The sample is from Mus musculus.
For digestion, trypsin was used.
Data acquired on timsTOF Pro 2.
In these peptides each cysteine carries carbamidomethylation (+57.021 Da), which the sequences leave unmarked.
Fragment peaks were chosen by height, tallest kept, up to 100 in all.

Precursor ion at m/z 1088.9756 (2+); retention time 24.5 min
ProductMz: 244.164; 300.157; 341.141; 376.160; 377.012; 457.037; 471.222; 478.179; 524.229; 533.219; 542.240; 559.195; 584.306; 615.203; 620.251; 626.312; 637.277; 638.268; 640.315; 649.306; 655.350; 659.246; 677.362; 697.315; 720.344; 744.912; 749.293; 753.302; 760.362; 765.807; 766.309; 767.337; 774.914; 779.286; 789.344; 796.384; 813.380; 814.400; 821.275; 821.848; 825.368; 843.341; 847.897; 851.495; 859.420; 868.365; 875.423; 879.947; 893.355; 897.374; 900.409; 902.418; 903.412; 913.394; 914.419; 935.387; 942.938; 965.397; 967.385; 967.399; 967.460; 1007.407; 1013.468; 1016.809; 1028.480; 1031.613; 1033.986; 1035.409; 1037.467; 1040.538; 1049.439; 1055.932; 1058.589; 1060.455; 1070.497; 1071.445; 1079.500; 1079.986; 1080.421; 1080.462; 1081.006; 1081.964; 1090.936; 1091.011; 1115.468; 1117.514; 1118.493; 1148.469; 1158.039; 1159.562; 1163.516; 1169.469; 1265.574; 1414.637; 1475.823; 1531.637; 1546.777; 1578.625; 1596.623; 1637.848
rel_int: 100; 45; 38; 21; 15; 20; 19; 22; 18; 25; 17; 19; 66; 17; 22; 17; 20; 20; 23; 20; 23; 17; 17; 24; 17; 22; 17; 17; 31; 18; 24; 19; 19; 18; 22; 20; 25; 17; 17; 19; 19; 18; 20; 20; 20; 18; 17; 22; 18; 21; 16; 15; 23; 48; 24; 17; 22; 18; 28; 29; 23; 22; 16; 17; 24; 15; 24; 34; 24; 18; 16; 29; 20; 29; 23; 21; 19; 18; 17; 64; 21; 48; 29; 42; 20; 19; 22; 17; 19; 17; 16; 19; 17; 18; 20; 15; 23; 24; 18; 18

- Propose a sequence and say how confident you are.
  #1 SCKFNEFFSQSCAPGADPK (0.99)

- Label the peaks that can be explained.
  244.164 is y(2), 376.160 is b(3), 584.306 is y(6), 620.251 is b(5)-NH3, 637.277 is b(5), 638.268 is b(10)^2, 655.350 is y(7), 697.315 is y(13)-H2O^2, 749.293 is b(6)-NH3, 753.302 is b(12)-NH3^2, 766.309 is b(6), 902.418 is y(9), 913.394 is b(7), 967.399 is b(17)^2, 1007.407 is b(18)-NH3^2, 1060.455 is b(8), 1079.986 is p-H2O^2, 1080.462 is p-NH3^2, 1117.514 is y(11)

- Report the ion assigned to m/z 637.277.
  Ion: b(5). m/z: 637.277. Corresponds to the first 5 residues (SCKFN), charge 1+.